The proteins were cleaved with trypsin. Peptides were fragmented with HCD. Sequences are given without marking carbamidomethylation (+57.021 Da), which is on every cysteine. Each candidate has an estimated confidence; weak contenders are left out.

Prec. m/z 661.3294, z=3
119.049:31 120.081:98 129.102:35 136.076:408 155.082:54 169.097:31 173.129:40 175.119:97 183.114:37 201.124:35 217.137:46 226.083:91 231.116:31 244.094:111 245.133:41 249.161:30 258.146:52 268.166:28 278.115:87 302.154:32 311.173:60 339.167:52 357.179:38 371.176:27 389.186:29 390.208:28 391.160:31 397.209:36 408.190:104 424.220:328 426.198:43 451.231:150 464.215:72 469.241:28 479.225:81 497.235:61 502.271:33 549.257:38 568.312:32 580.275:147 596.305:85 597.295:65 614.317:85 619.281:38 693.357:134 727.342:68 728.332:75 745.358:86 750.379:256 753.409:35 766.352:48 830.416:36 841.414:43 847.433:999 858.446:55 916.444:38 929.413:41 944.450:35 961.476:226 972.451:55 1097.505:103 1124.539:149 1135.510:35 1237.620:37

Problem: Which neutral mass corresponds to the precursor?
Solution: 1980.966 Da, which is the difference m/z − 1.00728 multiplied by 3.

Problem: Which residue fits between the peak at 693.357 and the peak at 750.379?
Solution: The residue matching the gap of 57.022 is glycine (G), residue mass 57.021.

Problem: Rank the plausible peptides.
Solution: {"ENLSAVMLYNPGLEFER": "confident, 99%"}

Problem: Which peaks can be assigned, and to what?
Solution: y1 at 175.119, y3 at 451.231, y4 at 580.275, y5 at 693.357, y6 at 750.379, y7 at 847.433, y7^2 at 424.220, y8 at 961.476, y9 at 1124.539, y10 at 1237.620, b2 at 244.094, b3 at 357.179, b6 at 614.317, b7 at 745.358, b8 at 858.446, y8-NH3 at 944.450, b2-H2O at 226.083, b3-H2O at 339.167, b4-H2O at 426.198, b5-H2O at 497.235, b6-H2O at 596.305, b6-NH3 at 597.295, b7-H2O at 727.342, b7-NH3 at 728.332, b8-NH3 at 841.414, internal PG at 155.082, internal LS-CO at 173.129, internal LS-H2O at 183.114, internal LS at 201.124, internal ML-CO at 217.137, internal VM at 231.116, internal ML at 245.133, internal SAV at 258.146, internal PGL at 268.166, internal YN at 278.115, internal AVM at 302.154, internal SAVM at 389.186, internal PGLE at 397.209, immonium F at 120.081, immonium Y at 136.076

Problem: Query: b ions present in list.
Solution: b2, b3, b6, b7 and b8.

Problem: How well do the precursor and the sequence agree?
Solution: Calc. m/z 661.3278, error +2.4 ppm.

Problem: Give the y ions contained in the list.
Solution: y1, y3, y4, y5, y6, y7, y8, y9 and y10.

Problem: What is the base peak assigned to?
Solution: Identity of m/z 847.433: y7 - the last 7 residues (PGLEFER), charge 1+.